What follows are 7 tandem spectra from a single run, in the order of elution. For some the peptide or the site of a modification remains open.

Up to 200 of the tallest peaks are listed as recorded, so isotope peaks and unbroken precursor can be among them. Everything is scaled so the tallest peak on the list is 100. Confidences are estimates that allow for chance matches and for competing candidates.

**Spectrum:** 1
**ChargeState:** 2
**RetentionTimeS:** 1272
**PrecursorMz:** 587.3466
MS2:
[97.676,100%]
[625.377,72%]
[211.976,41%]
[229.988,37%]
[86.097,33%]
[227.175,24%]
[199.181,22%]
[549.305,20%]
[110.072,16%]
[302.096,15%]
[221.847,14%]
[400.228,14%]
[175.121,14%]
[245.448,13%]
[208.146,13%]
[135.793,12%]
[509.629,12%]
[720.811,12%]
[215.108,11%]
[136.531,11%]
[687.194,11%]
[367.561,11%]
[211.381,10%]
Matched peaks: 175.12 (y1 +R), 400.23 (y3 +PQ), 625.38 (y5 +PK), 227.18 (b2 +IL), 549.31 (b5 +ANH), 199.18 (a2), 86.10 (imm. L/I), 110.07 (imm. H)
Top candidate: ILANHPKPQR
Confidence in the match: moderate, 80%
Other possibilities: LLANHPKPQR, very weak, 10%

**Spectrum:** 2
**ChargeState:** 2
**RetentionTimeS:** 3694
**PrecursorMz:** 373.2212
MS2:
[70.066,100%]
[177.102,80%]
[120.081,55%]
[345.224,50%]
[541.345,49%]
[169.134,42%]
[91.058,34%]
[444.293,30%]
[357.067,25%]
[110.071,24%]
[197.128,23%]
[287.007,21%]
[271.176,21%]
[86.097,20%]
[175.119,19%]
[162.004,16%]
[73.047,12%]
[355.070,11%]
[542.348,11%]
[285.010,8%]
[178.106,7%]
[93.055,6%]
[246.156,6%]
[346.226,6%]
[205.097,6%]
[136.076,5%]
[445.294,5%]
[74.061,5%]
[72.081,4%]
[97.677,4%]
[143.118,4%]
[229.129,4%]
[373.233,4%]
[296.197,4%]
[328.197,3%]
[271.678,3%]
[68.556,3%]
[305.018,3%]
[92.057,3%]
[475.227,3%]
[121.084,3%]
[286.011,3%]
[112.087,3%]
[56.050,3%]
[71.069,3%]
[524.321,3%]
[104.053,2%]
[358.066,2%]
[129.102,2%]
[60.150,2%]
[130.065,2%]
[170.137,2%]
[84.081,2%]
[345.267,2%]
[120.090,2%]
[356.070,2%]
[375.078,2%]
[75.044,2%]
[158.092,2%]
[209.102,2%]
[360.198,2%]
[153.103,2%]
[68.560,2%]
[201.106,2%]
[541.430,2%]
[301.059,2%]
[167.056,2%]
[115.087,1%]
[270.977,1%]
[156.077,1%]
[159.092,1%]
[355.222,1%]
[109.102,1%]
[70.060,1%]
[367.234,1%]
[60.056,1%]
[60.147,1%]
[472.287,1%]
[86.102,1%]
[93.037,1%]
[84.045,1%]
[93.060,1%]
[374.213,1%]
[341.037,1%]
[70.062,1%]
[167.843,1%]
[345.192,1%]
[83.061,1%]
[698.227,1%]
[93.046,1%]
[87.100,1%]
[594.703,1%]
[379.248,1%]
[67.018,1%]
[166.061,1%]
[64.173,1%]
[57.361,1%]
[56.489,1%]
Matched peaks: 175.12 (y1 +R), 246.16 (y2 +A), 345.22 (y3 +V), 444.29 (y4 +V), 541.35 (y5 +P), 271.18 (y5++), 205.10 (b2 +GF), 158.09 (y1-NH3), 229.13 (y2-NH3), 328.20 (y3-NH3), 524.32 (y5-NH3), 177.10 (a2), 169.13 (int(PV-CO)), 197.13 (int(PV)), 296.20 (int(PVV)), 367.23 (int(PVVA)), 70.07 (imm. P), 72.08 (imm. V), 112.09 (imm. R-NH3), 120.08 (imm. F), 71.07 (imm. P 13C), 121.08 (imm. F 13C), 170.14 (int(PV-CO) 13C), 178.11 (a2 13C), 271.68 (y5++ 13C), 346.23 (y3 13C), 445.29 (y4 13C), 542.35 (y5 13C)
Top candidate: GFPVVAR
Confidence in the match: very strong, 99%
Share of listed intensity explained: 65% | Backbone bonds with an ion: 5 of 6

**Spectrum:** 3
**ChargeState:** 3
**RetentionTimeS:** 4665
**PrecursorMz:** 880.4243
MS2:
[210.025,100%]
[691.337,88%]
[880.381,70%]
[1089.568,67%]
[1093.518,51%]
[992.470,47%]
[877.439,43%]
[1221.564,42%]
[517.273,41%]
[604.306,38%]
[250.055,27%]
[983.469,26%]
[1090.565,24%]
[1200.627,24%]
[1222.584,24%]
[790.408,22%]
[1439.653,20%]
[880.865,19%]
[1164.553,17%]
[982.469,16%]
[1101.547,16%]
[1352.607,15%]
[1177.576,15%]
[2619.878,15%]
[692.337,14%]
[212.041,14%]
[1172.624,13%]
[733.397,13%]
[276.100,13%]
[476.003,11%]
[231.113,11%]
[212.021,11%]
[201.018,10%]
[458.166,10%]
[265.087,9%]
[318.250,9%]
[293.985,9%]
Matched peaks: 517.27 (y5), 604.31 (y6 +S), 691.34 (y7 +S), 790.41 (y8 +V), 877.44 (y9 +S), 992.47 (y10 +D), 1093.52 (y11 +T), 1164.55 (y12 +A), 1221.56 (y13 +G), 1352.61 (y14 +M), 1439.65 (y15 +S), 1101.55 (b10), 1200.63 (b11 +V), 1172.62 (a11), 276.10 (int(SMG)), 692.34 (y7 13C)
Top candidate: KDVLSRSDEAVSMGATDSVSSPSASR
Confidence in the match: strong, 90%
Share of listed intensity explained: 50% | Backbone bonds with an ion: 12 of 25

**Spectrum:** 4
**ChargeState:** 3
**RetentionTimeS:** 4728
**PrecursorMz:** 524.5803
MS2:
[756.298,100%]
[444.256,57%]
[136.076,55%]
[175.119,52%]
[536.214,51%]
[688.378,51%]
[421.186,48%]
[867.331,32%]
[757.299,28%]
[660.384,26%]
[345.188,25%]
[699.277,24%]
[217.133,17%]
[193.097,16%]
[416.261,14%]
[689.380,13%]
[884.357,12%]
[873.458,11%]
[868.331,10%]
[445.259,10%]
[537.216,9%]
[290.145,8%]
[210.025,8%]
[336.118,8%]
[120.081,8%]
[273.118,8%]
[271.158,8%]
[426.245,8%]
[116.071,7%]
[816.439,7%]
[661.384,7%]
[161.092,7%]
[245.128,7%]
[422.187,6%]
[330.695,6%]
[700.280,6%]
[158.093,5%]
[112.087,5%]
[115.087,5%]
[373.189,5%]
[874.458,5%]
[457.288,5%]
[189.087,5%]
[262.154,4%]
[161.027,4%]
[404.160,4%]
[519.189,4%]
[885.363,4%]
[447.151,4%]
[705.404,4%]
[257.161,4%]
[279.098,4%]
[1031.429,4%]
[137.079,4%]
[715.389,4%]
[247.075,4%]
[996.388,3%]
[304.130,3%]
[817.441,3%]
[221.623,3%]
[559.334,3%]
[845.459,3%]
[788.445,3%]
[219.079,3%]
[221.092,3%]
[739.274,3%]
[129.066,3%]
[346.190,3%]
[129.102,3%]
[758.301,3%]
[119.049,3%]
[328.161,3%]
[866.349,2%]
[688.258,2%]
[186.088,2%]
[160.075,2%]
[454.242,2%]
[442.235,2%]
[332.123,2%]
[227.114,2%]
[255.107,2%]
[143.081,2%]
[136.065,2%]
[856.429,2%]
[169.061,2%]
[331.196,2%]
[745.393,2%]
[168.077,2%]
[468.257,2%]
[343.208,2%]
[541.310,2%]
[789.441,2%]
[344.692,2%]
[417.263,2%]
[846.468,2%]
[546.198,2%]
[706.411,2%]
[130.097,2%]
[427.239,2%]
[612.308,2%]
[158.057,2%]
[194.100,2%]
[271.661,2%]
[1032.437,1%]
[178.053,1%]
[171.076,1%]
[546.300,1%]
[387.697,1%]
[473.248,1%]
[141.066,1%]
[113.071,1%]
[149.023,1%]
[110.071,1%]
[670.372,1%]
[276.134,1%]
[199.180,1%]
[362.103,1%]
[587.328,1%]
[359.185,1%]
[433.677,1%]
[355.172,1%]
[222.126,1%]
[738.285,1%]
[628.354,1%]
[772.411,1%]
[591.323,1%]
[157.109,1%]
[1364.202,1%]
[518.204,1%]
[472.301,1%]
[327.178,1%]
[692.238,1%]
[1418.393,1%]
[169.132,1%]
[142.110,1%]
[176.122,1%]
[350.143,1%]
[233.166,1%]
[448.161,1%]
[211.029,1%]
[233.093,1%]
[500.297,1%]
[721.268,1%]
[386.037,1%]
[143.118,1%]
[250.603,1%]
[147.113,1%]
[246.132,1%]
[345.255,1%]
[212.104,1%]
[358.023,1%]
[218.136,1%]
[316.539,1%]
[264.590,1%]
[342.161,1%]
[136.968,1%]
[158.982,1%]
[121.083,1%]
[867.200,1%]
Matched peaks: 175.12 (y1 +R), 290.15 (y2 +D), 421.19 (y3 +M), 536.21 (y4 +D), 699.28 (y5 +Y), 350.14 (y5++), 756.30 (y6 +G), 884.36 (y7 +Q), 1031.43 (y8 +F), 189.09 (b2 +TS), 345.19 (b3 +R), 444.26 (b4 +V), 541.31 (b5 +P), 271.16 (b5++), 688.38 (b6 +F), 344.69 (b6++), 816.44 (b7 +Q), 873.46 (b8 +G), 157.11 (y1-H2O), 158.09 (y1-NH3), 273.12 (y2-NH3), 404.16 (y3-NH3), 518.20 (y4-H2O), 519.19 (y4-NH3), 738.29 (y6-H2O), 739.27 (y6-NH3), 866.35 (y7-H2O), 867.33 (y7-NH3), 433.68 (y7-H2O++), 171.08 (b2-H2O), 327.18 (b3-H2O), 328.16 (b3-NH3), 426.25 (b4-H2O), 262.15 (b5-H2O++), 670.37 (b6-H2O), 856.43 (b8-NH3), 161.09 (a2), 416.26 (a4), 660.38 (a6), 788.45 (a7), 845.46 (a8), 186.09 (int(QG)), 193.10 (int(GY-CO)), 217.13 (int(PF-CO)), 219.08 (int(DM-CO)), 221.09 (int(GY)), 245.13 (int(PF)), 247.08 (int(DM)), 276.13 (int(FQ)), 279.10 (int(YD)), 336.12 (int(GYD)), 343.21 (int(SRV)), 362.10 (int(DMD)), 373.19 (int(PFQ)), 500.30 (int(RVPF)), 112.09 (imm. R-NH3), 120.08 (imm. F), 136.08 (imm. Y), 121.08 (imm. F 13C), 137.08 (imm. Y 13C), 176.12 (y1 13C), 194.10 (int(GY-CO) 13C), 218.14 (int(PF-CO) 13C), 246.13 (int(PF) 13C), 271.66 (b5++ 13C), 346.19 (b3 13C), 417.26 (a4 13C), 422.19 (y3 13C), 445.26 (b4 13C), 537.22 (y4 13C), 661.38 (a6 13C), 689.38 (b6 13C), 700.28 (y5 13C), 757.30 (y6 13C), 758.30 (y6 13C2), 789.44 (a7 13C), 817.44 (b7 13C), 846.47 (a8 13C), 868.33 (y7-NH3 13C), 874.46 (b8 13C), 885.36 (y7 13C), 1032.44 (y8 13C)
Top candidate: TSRVPFQGYDMDR
Confidence in the match: very strong, 99%
Share of listed intensity explained: 85% | Backbone bonds with an ion: 11 of 12

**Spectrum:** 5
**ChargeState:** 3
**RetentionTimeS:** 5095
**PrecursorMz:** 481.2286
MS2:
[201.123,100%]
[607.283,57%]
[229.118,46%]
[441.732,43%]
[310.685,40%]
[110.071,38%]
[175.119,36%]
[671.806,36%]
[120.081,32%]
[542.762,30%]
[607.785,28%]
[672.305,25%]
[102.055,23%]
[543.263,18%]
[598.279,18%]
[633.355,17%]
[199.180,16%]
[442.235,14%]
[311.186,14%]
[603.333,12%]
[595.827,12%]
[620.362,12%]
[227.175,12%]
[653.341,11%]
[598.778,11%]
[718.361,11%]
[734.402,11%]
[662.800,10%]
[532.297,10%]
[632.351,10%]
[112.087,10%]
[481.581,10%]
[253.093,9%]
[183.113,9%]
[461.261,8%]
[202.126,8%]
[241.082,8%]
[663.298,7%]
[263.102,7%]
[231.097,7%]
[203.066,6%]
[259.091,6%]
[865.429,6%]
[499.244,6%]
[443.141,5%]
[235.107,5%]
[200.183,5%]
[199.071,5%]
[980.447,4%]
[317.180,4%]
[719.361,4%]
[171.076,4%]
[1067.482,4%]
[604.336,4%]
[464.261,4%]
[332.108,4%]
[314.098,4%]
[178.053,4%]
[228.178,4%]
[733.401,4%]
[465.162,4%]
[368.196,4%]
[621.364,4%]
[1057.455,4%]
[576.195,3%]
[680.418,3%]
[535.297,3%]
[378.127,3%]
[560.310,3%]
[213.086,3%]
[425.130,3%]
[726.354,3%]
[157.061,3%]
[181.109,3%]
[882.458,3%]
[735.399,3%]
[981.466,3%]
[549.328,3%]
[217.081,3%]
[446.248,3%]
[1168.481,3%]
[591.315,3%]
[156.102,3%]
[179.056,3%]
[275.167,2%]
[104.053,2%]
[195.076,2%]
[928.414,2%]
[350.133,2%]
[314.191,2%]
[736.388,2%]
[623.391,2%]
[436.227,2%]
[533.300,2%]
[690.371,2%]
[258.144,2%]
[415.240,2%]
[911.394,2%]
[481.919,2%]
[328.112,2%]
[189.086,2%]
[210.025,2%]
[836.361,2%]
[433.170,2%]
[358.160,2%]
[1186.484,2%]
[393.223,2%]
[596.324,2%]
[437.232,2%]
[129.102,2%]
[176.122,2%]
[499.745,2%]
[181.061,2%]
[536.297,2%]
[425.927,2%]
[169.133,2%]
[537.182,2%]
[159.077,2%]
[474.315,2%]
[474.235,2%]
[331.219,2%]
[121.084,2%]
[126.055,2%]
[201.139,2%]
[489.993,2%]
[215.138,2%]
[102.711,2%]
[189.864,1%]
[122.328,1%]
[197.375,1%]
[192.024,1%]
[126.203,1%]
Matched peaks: 175.12 (y1 +R), 331.22 (y2 +R), 549.33 (y4 +AF), 275.17 (y4++), 620.36 (y5 +A), 310.69 (y5++), 368.20 (y6++ +D), 882.46 (y7 +F), 441.73 (y7++), 499.24 (y8++ +D), 542.76 (y9++ +S), 607.28 (y10++ +E), 671.81 (y11++ +E), 229.12 (b2 +VE), 358.16 (b3 +E), 314.19 (y2-NH3), 461.26 (y3-NH3), 532.30 (y4-NH3), 603.33 (y5-NH3), 718.36 (y6-NH3), 865.43 (y7-NH3), 1067.48 (y9-NH3), 598.28 (y10-H2O++), 662.80 (y11-H2O++), 201.12 (a2), 189.09 (int(ES-CO)), 199.07 (int(ES-H2O)), 203.07 (int(SD)), 217.08 (int(ES)), 231.10 (int(EE-CO)), 235.11 (int(DF-CO)), 241.08 (int(EE-H2O)), 259.09 (int(EE)), 263.10 (int(DF)), 314.10 (int(ESD-H2O)), 332.11 (int(ESD)), 350.13 (int(SDF)), 378.13 (int(DFD)), 446.25 (int(AAFR)), 465.16 (int(SDFD)), 102.06 (imm. E), 112.09 (imm. R-NH3), 120.08 (imm. F), 121.08 (imm. F 13C), 176.12 (y1 13C), 202.13 (a2 13C), 311.19 (y5++ 13C), 442.24 (y7++ 13C), 499.75 (y8++ 13C), 533.30 (y4-NH3 13C), 543.26 (y9++ 13C), 598.78 (y10-H2O++ 13C), 604.34 (y5-NH3 13C), 607.79 (y10++ 13C), 621.36 (y5 13C), 663.30 (y11-H2O++ 13C), 672.31 (y11++ 13C), 719.36 (y6-NH3 13C)
Top candidate: VEESDFDAAFRR
Confidence in the match: very strong, 99%
Share of listed intensity explained: 71% | Backbone bonds with an ion: 10 of 11

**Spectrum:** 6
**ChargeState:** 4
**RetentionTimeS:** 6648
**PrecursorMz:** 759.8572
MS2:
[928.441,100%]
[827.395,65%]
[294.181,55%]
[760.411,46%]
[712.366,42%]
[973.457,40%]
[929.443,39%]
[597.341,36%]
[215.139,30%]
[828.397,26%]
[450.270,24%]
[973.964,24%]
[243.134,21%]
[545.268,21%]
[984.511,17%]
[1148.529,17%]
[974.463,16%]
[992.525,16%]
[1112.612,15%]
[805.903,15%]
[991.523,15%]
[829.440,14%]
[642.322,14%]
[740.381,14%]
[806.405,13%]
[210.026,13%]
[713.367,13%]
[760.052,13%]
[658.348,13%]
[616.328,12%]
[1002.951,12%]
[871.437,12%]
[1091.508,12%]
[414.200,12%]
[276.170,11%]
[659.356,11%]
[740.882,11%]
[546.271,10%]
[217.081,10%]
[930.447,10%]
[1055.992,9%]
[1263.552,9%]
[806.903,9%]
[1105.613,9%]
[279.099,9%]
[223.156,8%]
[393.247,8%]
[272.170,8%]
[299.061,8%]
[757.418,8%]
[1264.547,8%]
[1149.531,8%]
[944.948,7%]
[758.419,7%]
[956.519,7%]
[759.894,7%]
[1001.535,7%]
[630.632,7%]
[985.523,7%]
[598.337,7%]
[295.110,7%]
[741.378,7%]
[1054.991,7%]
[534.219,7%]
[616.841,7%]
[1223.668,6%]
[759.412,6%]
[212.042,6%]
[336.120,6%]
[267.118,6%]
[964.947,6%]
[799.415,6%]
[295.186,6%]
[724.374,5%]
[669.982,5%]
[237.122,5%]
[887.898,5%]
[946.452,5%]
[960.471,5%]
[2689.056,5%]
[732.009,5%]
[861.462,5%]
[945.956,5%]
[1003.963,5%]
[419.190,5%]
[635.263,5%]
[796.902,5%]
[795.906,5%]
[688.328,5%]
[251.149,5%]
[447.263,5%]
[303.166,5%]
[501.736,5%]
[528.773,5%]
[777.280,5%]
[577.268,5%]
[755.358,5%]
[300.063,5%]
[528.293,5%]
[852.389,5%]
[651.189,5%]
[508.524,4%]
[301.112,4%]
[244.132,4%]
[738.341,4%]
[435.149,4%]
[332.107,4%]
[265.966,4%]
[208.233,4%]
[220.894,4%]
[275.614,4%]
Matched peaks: 294.18 (y2 +FK), 393.25 (y3 +V), 450.27 (y4 +G), 597.34 (y5 +F), 712.37 (y6 +D), 827.40 (y7 +D), 414.20 (y7++), 928.44 (y8 +T), 1091.51 (y9 +Y), 1148.53 (y10 +G), 1263.55 (y11 +D), 243.13 (b2 +LE), 642.32 (b6), 984.51 (b9 +TQL), 1112.61 (b10 +K), 740.38 (b13++ +HTE), 805.90 (b14++ +M), 944.95 (b16++ +YD), 973.46 (b17++ +G), 1054.99 (b18++ +Y), 276.17 (y2-H2O), 616.33 (b11-H2O++), 796.90 (b14-H2O++), 964.95 (b17-NH3++), 215.14 (a2), 956.52 (a9), 755.36 (prec-H2O++++), 217.08 (int(DT)), 267.12 (int(MY-CO)), 279.10 (int(YD)), 295.11 (int(MY)), 332.11 (int(TDD)), 336.12 (int(YDG)), 419.19 (int(DFGV)), 435.15 (int(DDFG)), 295.19 (y2 13C), 713.37 (y6 13C), 740.88 (b13++ 13C), 741.38 (b13++ 13C2), 806.41 (b14++ 13C), 806.90 (b14++ 13C2), 828.40 (y7 13C), 929.44 (y8 13C), 930.45 (y8 13C2), 973.96 (b17++ 13C), 974.46 (b17++ 13C2), 985.52 (b9 13C), 1149.53 (y10 13C), 1264.55 (y11 13C)
Top candidate: LEAGRDTQLKHTEMYDGYTDDFGVFK
Confidence in the match: very strong, 99%
Share of listed intensity explained: 64% | Backbone bonds with an ion: 16 of 25

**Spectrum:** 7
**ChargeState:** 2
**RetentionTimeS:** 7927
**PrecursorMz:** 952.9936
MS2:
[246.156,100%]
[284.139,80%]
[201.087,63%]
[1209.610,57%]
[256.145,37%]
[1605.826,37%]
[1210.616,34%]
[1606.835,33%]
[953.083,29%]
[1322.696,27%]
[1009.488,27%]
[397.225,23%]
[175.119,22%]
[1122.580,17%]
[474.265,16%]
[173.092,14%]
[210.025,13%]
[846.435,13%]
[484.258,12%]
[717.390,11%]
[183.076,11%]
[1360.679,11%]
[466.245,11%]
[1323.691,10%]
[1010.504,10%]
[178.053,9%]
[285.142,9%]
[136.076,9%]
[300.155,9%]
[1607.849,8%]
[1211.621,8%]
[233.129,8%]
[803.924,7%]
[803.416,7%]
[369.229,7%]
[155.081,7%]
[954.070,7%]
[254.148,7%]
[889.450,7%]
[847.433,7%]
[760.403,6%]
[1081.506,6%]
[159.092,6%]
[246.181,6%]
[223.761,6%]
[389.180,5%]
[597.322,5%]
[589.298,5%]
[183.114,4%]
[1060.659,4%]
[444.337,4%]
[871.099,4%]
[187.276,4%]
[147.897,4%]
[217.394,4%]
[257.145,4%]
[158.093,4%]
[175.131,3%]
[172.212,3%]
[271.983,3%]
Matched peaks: 175.12 (y1 +R), 246.16 (y2 +A), 474.27 (y4 +LD), 589.30 (y5 +D), 717.39 (y6 +K), 846.44 (y7 +E), 1009.49 (y8 +Y), 1122.58 (y9 +L), 1209.61 (y10 +S), 1322.70 (y11 +I), 1605.83 (y13 +PW), 803.42 (y13++), 201.09 (b2 +EA), 300.16 (b3 +V), 158.09 (y1-NH3), 183.08 (b2-H2O), 173.09 (a2), 256.15 (int(PW-CO)), 284.14 (int(PW)), 397.23 (int(PWI)), 484.26 (int(PWIS)), 760.40 (int(PWISLY)), 136.08 (imm. Y), 159.09 (imm. W), 257.15 (int(PW-CO) 13C), 285.14 (int(PW) 13C), 803.92 (y13++ 13C), 847.43 (y7 13C), 1210.62 (y10 13C), 1211.62 (y10 13C2), 1323.69 (y11 13C), 1606.84 (y13 13C), 1607.85 (y13 13C2)
Top candidate: EAVPWISLYEKDLDAR
Confidence in the match: very strong, 99%
Share of listed intensity explained: 79% | Backbone bonds with an ion: 12 of 15

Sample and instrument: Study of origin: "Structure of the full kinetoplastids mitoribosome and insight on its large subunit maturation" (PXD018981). The study covers Leishmania tarentolae and Trypanosoma cruzi cruzi. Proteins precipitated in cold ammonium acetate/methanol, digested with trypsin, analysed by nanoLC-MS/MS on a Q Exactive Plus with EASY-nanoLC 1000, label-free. Enzymatic digestion was performed using trypsin. Fragmented using HCD.